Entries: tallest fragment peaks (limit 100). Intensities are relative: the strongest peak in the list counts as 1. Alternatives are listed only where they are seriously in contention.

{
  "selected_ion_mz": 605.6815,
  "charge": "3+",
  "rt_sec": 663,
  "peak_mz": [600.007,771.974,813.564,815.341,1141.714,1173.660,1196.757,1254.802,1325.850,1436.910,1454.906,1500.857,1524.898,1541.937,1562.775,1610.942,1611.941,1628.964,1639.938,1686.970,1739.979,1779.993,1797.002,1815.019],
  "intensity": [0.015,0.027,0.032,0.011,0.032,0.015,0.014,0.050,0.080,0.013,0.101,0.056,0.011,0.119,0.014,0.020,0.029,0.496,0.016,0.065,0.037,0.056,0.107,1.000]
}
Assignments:
ion	m/z
precursor-NH3+++	600.007
y6	813.564
y9	1141.714
y10	1254.802
y11	1325.850
y12-H2O	1436.910
y12	1454.906
y13-NH3	1524.898
y13	1541.937
y14-H2O	1610.942
y14-NH3	1611.941
y14	1628.964
y15-H2O	1739.979
precursor	1815.019
Hits:
1) GESSEALKAEKRRLIK (0.90)
Modified residues: none
Error: -8.1 ppm
Explained intensity: 84%
Backbone bonds with an ion: 7 of 15
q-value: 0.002
Order not fixed by the main ion series: G1-E2, K8-E10, K11-K16

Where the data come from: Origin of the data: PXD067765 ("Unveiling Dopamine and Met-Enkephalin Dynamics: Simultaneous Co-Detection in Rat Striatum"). The specimen is from Rattus norvegicus. Note that the peptides were measured with no protease digestion. The peptides were measured on timsTOF Pro 2.